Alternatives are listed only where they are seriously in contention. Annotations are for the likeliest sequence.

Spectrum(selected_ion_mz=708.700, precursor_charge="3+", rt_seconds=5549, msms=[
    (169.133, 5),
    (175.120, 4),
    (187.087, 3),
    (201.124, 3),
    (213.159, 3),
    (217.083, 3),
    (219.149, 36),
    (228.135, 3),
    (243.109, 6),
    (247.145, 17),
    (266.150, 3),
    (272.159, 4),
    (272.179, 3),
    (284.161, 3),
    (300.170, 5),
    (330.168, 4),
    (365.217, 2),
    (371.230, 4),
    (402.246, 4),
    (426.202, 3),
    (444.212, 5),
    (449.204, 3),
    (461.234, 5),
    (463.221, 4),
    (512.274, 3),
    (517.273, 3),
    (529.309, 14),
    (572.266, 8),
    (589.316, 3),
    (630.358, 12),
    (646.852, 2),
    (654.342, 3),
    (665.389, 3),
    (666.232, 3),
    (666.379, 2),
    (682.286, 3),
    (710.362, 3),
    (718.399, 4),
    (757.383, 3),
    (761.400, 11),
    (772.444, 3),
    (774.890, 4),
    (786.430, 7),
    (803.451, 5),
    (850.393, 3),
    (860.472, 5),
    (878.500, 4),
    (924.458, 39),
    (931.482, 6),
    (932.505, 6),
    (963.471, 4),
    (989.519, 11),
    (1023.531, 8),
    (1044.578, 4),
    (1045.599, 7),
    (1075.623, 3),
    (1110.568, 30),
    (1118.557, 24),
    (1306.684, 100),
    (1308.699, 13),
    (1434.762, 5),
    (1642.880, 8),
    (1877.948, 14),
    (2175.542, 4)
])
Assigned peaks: 175.120 y1, 201.124 internal-VT, 217.083 internal-TD, 219.149 a2, 228.135 internal-LN, 243.109 internal-NQ, 247.145 b2, 266.150 internal-PVS-18, 284.161 internal-PVS, 330.168 internal-TDL, 444.212 internal-TDLN, 463.221 b4, 512.274 y8^2+, 529.309 y4, 630.358 y5, 761.400 y6, 774.890 y13^2+, 924.458 y7, 1023.531 y8, 1110.568 y9, 1306.684 y11, 1434.762 y12, 1877.948 y16
Leading candidate: FVTDLNQPVSVYMTPKER (99%)
Modifications: none; Monoisotopic mass: 2123.0721 Da; Explained intensity: 62%; Bond coverage: 12 of 17; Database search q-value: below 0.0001
Likely interfering peptide: IWEEGSDEVLIK, 2+, precursor 709.36. Ions: 300.170 b2, 803.451 y7, 860.472 y8, 989.519 y9, 1118.557 y10

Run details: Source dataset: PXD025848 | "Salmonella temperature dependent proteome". The sample was taken from Salmonella enterica subsp. enterica serovar Typhimurium str. 14028S. The sample: strain: 14028s (NCTC 12023); genotype: wild type; material: whole cell lysate; treatment: growth temperature 20 °C; medium: LB medium. Digestion: trypsin. Note that the instrument was Q Exactive.